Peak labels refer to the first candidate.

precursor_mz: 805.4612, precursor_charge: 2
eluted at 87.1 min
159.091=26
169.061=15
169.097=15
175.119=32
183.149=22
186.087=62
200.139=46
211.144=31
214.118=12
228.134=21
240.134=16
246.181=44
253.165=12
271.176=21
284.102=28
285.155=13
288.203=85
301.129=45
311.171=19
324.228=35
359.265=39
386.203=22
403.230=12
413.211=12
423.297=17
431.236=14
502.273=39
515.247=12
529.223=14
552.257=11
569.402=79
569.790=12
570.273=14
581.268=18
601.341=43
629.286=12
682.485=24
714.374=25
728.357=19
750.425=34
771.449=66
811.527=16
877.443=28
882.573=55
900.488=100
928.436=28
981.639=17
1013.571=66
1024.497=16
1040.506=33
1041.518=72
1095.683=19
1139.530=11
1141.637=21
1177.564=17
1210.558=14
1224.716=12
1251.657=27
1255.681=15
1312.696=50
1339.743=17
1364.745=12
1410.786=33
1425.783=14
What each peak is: b2 at 200.139 | y2 at 246.181 | b3-H2O at 253.165 | b3 at 271.176 | internal NVA at 285.155 | internal LPI at 324.228 | y3 at 359.265 | b4 at 386.203 | internal PILV at 423.297 | b5 at 515.247 | y5 at 569.402 | b11^2+ at 569.790 | b6 at 629.286 | y6 at 682.485 | b7 at 728.357 | y7 at 811.527 | y8 at 882.573 | b9 at 928.436 | y9 at 981.639 | b10-NH3 at 1024.497 | b10 at 1041.518 | y10 at 1095.683 | y11 at 1224.716 | b12 at 1251.657 | y12 at 1339.743 | b13 at 1364.745 | y13 at 1410.786
Peptide call: AKADENVAELPILVK, 0.99
PTMs: none
Chemical formula: C72H124N18O23
Theoretical neutral mass: 1608.9087 Da
Precursor error: -0.5 ppm
Cleavages seen: 12 of 14
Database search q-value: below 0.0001
Organism: Ruegeria pomeroyi
Order not fixed by the main ion series: A1-K2, V14-K15
Probably mixed in: GQIGNQIEGIVAQQR (2+, m/z 805.93): y1 at 175.119 | b2 at 186.087 | y3 at 431.236 | y4 at 502.273 | y5 at 601.341 | y7 at 771.449 | y8 at 900.488 | y9 at 1013.571 | y10 at 1141.637 | y11 at 1255.681 | y12 at 1312.696 | y13 at 1425.783

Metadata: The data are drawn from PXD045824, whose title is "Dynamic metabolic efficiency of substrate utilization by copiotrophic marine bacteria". Species in the dataset: Alteromonas macleodii and Ruegeria pomeroyi DSS-3. Conditions of this sample: strain: DSS-3; material: cells; medium: glucose + acetate. Enzymatic digestion was performed using trypsin. Spectra were acquired on Orbitrap Fusion.